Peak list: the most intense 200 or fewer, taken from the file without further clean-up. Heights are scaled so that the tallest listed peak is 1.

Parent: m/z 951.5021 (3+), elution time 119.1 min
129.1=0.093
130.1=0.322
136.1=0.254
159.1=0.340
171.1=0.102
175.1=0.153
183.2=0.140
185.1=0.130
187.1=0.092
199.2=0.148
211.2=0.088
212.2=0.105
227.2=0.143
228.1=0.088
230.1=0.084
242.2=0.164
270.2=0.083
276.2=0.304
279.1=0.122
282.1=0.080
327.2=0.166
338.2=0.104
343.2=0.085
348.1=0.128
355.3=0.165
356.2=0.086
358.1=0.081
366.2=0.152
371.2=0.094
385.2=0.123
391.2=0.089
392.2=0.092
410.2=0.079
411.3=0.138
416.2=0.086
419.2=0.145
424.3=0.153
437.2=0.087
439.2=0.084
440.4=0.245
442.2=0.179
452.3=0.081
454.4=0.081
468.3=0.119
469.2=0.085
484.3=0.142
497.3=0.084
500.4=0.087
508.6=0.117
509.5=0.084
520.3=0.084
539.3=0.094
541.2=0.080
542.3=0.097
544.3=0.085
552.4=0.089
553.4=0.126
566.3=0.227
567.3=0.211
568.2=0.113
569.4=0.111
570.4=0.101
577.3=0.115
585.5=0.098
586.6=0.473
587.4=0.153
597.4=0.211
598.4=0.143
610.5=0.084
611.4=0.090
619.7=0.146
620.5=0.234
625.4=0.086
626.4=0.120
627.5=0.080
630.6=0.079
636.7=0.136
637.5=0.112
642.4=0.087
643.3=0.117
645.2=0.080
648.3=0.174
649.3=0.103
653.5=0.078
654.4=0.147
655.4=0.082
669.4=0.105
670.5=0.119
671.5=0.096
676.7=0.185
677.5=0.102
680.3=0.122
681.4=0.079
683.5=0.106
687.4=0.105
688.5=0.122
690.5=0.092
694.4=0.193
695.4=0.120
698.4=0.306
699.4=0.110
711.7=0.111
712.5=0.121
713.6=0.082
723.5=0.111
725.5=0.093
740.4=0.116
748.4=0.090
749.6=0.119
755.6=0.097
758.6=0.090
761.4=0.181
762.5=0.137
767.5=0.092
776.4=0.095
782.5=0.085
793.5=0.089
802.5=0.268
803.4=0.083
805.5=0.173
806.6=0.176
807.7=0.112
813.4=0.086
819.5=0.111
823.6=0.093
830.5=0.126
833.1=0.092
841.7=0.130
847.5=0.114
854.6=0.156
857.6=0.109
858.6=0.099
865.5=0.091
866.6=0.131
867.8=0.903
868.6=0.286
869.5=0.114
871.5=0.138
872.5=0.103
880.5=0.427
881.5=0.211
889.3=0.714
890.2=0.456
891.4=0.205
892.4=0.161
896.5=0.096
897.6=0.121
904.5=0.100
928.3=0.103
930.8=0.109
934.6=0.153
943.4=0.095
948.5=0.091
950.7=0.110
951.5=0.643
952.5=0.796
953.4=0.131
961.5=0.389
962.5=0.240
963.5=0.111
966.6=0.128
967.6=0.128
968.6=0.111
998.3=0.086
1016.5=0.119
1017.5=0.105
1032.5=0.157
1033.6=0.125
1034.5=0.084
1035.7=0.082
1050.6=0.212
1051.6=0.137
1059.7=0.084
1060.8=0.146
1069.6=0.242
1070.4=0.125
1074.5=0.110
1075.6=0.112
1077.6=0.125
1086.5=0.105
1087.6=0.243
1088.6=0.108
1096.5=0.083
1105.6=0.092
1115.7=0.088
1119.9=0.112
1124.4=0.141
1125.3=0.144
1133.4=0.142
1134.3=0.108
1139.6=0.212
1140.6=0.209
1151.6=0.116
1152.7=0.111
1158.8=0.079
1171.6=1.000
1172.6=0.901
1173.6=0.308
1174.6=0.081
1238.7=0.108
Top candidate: LLAGLETPTAGDVLAGTTPLAEIQEDTR, probability 0.99
Modified residues: none | Mass error: +1.0 ppm | Share of listed intensity explained: 19% | Cleavages seen: 17 of 27 | Measured neutral mass: 2851.484 Da | Residues the ladder does not order: A3-G4, P8-T9, A10-D12, L14-T18, A21-E22
Assigned peaks: 175.1 (y1+) | 276.2 (y2+) | 391.2 (y3+) | 520.3 (y4+) | 648.3 (y5+) | 761.4 (y6+) | 961.5 (y8+) | 1074.5 (y9+) | 1171.6 (y10+) | 586.6 (y10++) | 857.6 (y16++) | 227.2 (b2+) | 355.3 (b4+) | 468.3 (b5+) | 597.4 (b6+) | 698.4 (b7+) | 896.5 (b9+) | 1139.6 (b12+) | 1238.7 (b13+) | 199.2 (a2+) | 943.4 (y8-H2O+ or y18++) | 699.4 (b7+ isotope) | 962.5 (y8+ isotope) | 1172.6 (y10+ isotope)

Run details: The sample was digested using trypsin. The fragmentation method was HCD, and the measurements were made on Orbitrap Fusion. Expect fragment mass errors of up to 0.5 m/z.